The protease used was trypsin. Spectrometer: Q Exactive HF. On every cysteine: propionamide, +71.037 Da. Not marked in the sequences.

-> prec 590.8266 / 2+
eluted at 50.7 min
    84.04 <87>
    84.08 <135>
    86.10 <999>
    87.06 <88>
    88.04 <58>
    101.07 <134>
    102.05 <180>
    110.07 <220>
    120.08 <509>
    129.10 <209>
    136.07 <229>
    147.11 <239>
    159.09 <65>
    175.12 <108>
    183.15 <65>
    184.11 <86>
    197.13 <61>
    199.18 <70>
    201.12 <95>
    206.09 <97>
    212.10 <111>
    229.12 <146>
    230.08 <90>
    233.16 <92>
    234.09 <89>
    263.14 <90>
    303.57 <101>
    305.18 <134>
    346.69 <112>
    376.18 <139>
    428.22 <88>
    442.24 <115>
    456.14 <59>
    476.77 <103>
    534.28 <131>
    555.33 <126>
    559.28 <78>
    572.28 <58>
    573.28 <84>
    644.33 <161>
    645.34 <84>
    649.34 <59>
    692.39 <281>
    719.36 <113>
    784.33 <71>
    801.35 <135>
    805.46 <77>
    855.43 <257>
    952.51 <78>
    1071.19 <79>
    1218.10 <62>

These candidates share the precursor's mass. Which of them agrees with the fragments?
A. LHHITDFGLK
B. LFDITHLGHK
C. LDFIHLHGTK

Candidate C: LDFIHLHGTK. Looking at matched b and y ions, we get 2 for A, 6 for B and 11 for C.

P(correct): 0.99
Fragment matches: 84.08 -> Imm-K-NH3; 86.10 -> Imm-L/I; 88.04 -> Imm-D; 110.07 -> Imm-H; 120.08 -> Imm-F; 129.10 -> y1-H2O; 147.11 -> y1; 201.12 -> a2; 229.12 -> b2; 305.18 -> y3; 346.69 -> y6²⁺; 376.18 -> b3; 442.24 -> y4; 476.77 -> y8²⁺; 534.28 -> y9²⁺; 555.33 -> y5; 692.39 -> y6; 805.46 -> y7; 952.51 -> y8